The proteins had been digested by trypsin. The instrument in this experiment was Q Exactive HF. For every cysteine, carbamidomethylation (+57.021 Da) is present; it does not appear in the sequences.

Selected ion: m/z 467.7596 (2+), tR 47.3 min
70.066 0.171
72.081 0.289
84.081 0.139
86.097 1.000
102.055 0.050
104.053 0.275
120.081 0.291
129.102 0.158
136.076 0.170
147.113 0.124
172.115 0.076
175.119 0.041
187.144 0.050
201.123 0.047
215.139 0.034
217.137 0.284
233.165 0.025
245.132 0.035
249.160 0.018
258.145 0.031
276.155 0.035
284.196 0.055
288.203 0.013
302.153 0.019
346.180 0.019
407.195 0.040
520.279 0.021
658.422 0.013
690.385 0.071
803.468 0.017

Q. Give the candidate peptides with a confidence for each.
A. MLGLLMEK, probability 0.99

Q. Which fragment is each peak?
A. imm. K-NH3 at 84.081, imm. L/I at 86.097, imm. E at 102.055, imm. M at 104.053, y1-H2O+ at 129.102, y1+ at 147.113, a2+ at 217.137, b2+ at 245.132, y2-H2O+ at 258.145, y2+ at 276.155, int(LGL) at 284.196, b3+ at 302.153, y3+ at 407.195, y4+ at 520.279, y6+ at 690.385, y7+ at 803.468

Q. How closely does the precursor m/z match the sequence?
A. That is an error of +2.0 ppm, since the calculated m/z is 467.7586.

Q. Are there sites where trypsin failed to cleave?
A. None.